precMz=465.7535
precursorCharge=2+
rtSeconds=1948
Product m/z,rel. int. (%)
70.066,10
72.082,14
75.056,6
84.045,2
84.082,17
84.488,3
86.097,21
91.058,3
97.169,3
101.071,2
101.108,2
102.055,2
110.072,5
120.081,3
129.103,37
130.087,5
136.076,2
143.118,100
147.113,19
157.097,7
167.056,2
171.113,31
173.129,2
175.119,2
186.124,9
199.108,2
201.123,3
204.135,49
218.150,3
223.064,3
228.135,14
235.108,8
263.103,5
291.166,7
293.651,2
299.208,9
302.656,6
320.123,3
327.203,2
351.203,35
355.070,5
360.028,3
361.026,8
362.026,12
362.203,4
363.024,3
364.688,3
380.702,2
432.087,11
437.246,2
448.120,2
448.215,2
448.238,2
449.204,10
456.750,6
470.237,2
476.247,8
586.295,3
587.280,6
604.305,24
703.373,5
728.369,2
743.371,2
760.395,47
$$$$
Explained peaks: 147.113: y1 +K, 204.135: y2 +G, 291.166: y3 +S, 362.203: y4 +A, 476.247: y5 +N, 604.305: y6 +Q, 302.656: y6^2, 703.373: y7 +V, 760.395: y8 +G, 380.702: y8^2, 437.246: y9^2 +I, 171.113: b2 +GI, 228.135: b3 +G, 327.203: b4 +V, 129.103: y1-18, 130.087: y1-17, 186.124: y2-18, 586.295: y6-18, 587.280: y6-17, 293.651: y6-18^2, 743.371: y8-17, 143.118: a2, 299.208: a4, 456.750: precursor-18^2, 157.097: int GV, 72.082: imm V, 84.045: imm Q-17, 84.082: imm K-17, 86.097: imm L/I, 101.071: imm Q, 101.108: imm K
Putative peptide: GIGVQNASGK (high)
Mods: none
Chemical formula: C38H67N13O14
Precursor error: -0.6 ppm
Measured neutral mass: 929.492 Da
Residues whose order the peaks leave open: none

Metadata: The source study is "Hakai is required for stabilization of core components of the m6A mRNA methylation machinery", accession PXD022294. The sample comes from Drosophila melanogaster. Recorded for this sample: strain: S2R+; material: cells; genotype: control knockdown (lacZ dsRNA). Protein digestion was performed with trypsin. MS/MS on Q Exactive Plus, fragmentation by HCD.